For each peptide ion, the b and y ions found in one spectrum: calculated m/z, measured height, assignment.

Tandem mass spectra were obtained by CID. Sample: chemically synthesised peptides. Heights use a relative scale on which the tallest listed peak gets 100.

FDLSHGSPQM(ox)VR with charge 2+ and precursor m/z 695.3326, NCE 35
mass 263.103 | height 4 | assignment b2; mass 274.187 | height 2 | assignment y2; mass 329.153 | height 1 | assignment b6^2; mass 367.187 | height 1 | assignment y6^2; mass 372.669 | height 1 | assignment b7^2;
mass 376.187 | height 3 | assignment b3; mass 421.196 | height 2 | assignment b8^2; mass 421.223 | height 2 | assignment y3; mass 463.219 | height 4 | assignment b4; mass 464.227 | height 50 | assignment y8^2;
mass 485.225 | height 1 | assignment b9^2; mass 507.743 | height 24 | assignment y9^2; mass 549.281 | height 3 | assignment y4; mass 558.743 | height 1 | assignment b10^2; mass 600.278 | height 26 | assignment b5;
mass 608.277 | height 1 | assignment b11^2; mass 621.798 | height 8 | assignment y11^2; mass 646.334 | height 56 | assignment y5; mass 657.299 | height 17 | assignment b6; mass 733.366 | height 27 | assignment y6;
mass 744.331 | height 32 | assignment b7; mass 790.388 | height 100 | assignment y7; mass 841.384 | height 1 | assignment b8; mass 927.447 | height 24 | assignment y8; mass 969.442 | height 3 | assignment b9;
mass 1014.479 | height 9 | assignment y9; mass 1116.478 | height 3 | assignment b10; mass 1127.563 | height 1 | assignment y10; mass 1215.546 | height 7 | assignment b11; mass 1242.590 | height 1 | assignment y11

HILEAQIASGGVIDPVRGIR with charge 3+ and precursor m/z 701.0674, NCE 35
mass 247.142 | height 1 | assignment b4^2; mass 251.150 | height 7 | assignment b2; mass 251.166 | height 7 | assignment y4^2; mass 288.203 | height 1 | assignment y2; mass 345.224 | height 1 | assignment y3;
mass 349.227 | height 22 | assignment y6^2; mass 364.234 | height 1 | assignment b3; mass 403.232 | height 1 | assignment b7^2; mass 406.741 | height 1 | assignment y7^2; mass 463.283 | height 1 | assignment y8^2;
mass 482.267 | height 1 | assignment b9^2; mass 493.277 | height 2 | assignment b4; mass 501.326 | height 1 | assignment y4; mass 539.288 | height 1 | assignment b11^2; mass 541.327 | height 5 | assignment y10^2;
mass 564.314 | height 2 | assignment b5; mass 600.394 | height 4 | assignment y5; mass 645.364 | height 1 | assignment b13^2; mass 648.873 | height 4 | assignment y13^2; mass 692.373 | height 12 | assignment b6;
mass 697.447 | height 1 | assignment y6; mass 705.415 | height 1 | assignment y14^2; mass 751.404 | height 4 | assignment b15^2; mass 769.444 | height 5 | assignment y15^2; mass 804.963 | height 12 | assignment y16^2;
mass 805.457 | height 12 | assignment b7; mass 812.474 | height 2 | assignment y7; mass 869.484 | height 17 | assignment y17^2; mass 876.494 | height 2 | assignment b8; mass 907.500 | height 2 | assignment b18^2;
mass 925.558 | height 2 | assignment y8; mass 926.026 | height 100 | assignment y18^2; mass 963.526 | height 2 | assignment b9; mass 1020.547 | height 1 | assignment b10; mass 1024.626 | height 1 | assignment y9;
mass 1077.569 | height 1 | assignment b11; mass 1081.648 | height 1 | assignment y10; mass 1138.669 | height 1 | assignment y11; mass 1176.637 | height 1 | assignment b12; mass 1225.701 | height 1 | assignment y12;
mass 1296.738 | height 1 | assignment y13; mass 1404.748 | height 4 | assignment b14; mass 1501.801 | height 1 | assignment b15

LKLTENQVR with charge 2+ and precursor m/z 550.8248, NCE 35
mass 175.119 | height 2 | assignment y1; mass 242.186 | height 18 | assignment b2; mass 274.187 | height 2 | assignment y2; mass 293.184 | height 1 | assignment b5^2; mass 323.169 | height 1 | assignment y5^2;
mass 350.205 | height 1 | assignment b6^2; mass 355.270 | height 10 | assignment b3; mass 373.693 | height 1 | assignment y6^2; mass 402.246 | height 2 | assignment y3; mass 430.235 | height 1 | assignment y7^2;
mass 456.318 | height 3 | assignment b4; mass 463.769 | height 1 | assignment b8^2; mass 494.283 | height 24 | assignment y8^2; mass 516.289 | height 16 | assignment y4; mass 585.361 | height 7 | assignment b5;
mass 645.331 | height 12 | assignment y5; mass 699.404 | height 1 | assignment b6; mass 746.379 | height 49 | assignment y6; mass 827.462 | height 1 | assignment b7; mass 859.463 | height 100 | assignment y7;
mass 926.531 | height 4 | assignment b8; mass 987.558 | height 1 | assignment y8

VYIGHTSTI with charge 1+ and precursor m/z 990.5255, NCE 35
mass 320.182 | height 1 | assignment y3; mass 376.223 | height 1 | assignment b3; mass 421.229 | height 2 | assignment y4; mass 433.245 | height 1 | assignment b4; mass 558.288 | height 23 | assignment y5;
mass 570.303 | height 56 | assignment b5; mass 615.310 | height 52 | assignment y6; mass 671.351 | height 100 | assignment b6; mass 728.394 | height 81 | assignment y7; mass 758.383 | height 46 | assignment b7;
mass 859.431 | height 85 | assignment b8

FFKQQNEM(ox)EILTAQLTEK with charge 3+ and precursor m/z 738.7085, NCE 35
mass 276.152 | height 6 | assignment b4^2; mass 276.155 | height 6 | assignment y2; mass 295.144 | height 4 | assignment b2; mass 340.182 | height 1 | assignment b5^2; mass 377.203 | height 9 | assignment y3;
mass 395.719 | height 1 | assignment y7^2; mass 397.203 | height 1 | assignment b6^2; mass 423.239 | height 3 | assignment b3; mass 452.261 | height 4 | assignment y8^2; mass 461.725 | height 2 | assignment b7^2;
mass 490.287 | height 8 | assignment y4; mass 535.242 | height 3 | assignment b8^2; mass 551.298 | height 4 | assignment b4; mass 599.763 | height 14 | assignment b9^2; mass 618.346 | height 23 | assignment y5;
mass 646.842 | height 4 | assignment y11^2; mass 656.306 | height 46 | assignment b10^2; mass 679.356 | height 5 | assignment b5; mass 689.383 | height 40 | assignment y6; mass 711.363 | height 11 | assignment y12^2;
mass 712.848 | height 36 | assignment b11^2; mass 763.371 | height 14 | assignment b12^2; mass 768.385 | height 4 | assignment y13^2; mass 790.430 | height 100 | assignment y7; mass 793.399 | height 5 | assignment b6;
mass 798.890 | height 12 | assignment b13^2; mass 862.919 | height 8 | assignment b14^2; mass 896.443 | height 9 | assignment y15^2; mass 903.515 | height 79 | assignment y8; mass 919.461 | height 11 | assignment b15^2;
mass 922.442 | height 5 | assignment b7; mass 960.491 | height 42 | assignment y16^2; mass 969.985 | height 8 | assignment b16^2; mass 1016.599 | height 15 | assignment y9; mass 1034.506 | height 7 | assignment b17^2;
mass 1069.477 | height 3 | assignment b8; mass 1145.641 | height 6 | assignment y10; mass 1198.520 | height 6 | assignment b9; mass 1292.677 | height 3 | assignment y11; mass 1311.604 | height 4 | assignment b10;
mass 1421.719 | height 1 | assignment y12; mass 1424.688 | height 2 | assignment b11; mass 1525.736 | height 1 | assignment b12; mass 1596.773 | height 1 | assignment b13